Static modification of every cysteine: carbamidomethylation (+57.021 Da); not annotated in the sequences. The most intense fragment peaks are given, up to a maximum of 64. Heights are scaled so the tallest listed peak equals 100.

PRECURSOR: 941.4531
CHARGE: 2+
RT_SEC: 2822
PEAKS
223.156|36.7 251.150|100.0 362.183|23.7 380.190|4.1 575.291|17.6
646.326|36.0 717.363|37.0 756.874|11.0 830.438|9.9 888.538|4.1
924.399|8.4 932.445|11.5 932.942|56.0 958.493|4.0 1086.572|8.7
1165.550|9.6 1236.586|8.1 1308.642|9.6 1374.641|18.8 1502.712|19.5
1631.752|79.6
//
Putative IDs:
- HLEQCQQQLAASNQAR, probability 0.99
Formula: C75H124N28O27S; Matched intensity: 95%; Cleavages seen: 9 of 15; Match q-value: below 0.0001; Source protein: Uncharacterized protein (PP_2532, Q88JW5); Position in protein: 69-84; Order taken from the database: H1-L2, C5-Q6, S12-R16
Matched peaks: 575.291 (y5+); 646.326 (y6+); 717.363 (y7+); 830.438 (y8+); 958.493 (y9+); 1086.572 (y10+); 1374.641 (y12+); 1502.712 (y13+); 1631.752 (y14+); 251.150 (b2+); 380.190 (b3+); 924.399 (b7+); 1165.550 (b9+); 1236.586 (b10+); 362.183 (b3-H2O+); 223.156 (a2+); 932.445 (prec-H2O++); 932.942 (prec-NH3++)

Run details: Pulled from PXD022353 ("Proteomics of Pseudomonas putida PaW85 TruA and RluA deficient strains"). The sample was taken from Pseudomonas putida KT2440. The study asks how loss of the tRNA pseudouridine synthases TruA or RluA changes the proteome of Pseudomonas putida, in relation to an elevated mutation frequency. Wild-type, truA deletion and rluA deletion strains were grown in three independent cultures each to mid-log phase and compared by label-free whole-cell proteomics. Recorded for this sample: strain: PaW85 (KT2440 isogenic); material: whole cells; genotype: truA deletion; medium: M9 glucose + casamino acids; time: mid-log phase. Proteins were subjected to digestion with trypsin. The mass spectrometer was LTQ Orbitrap XL.